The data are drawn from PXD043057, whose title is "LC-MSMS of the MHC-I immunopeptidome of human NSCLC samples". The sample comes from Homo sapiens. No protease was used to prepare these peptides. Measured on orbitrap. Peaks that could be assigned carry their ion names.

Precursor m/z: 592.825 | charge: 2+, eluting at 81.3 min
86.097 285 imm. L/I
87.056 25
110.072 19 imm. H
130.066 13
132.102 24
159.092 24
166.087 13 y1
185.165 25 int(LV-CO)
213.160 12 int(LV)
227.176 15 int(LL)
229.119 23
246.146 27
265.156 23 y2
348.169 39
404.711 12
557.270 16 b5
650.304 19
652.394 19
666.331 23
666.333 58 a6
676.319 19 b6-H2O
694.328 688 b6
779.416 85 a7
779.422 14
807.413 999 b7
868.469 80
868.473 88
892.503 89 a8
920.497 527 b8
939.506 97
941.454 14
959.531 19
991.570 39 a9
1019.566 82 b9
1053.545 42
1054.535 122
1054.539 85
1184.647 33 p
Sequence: RPDSTHLLVF (confident)
PTMs: none
Formula: C54H85N15O15
Calculated monoisotopic mass: 1183.6350 Da
Bond coverage: 5 of 9
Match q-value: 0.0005
Protein: Integrin beta-4 (ITGB4, P16144)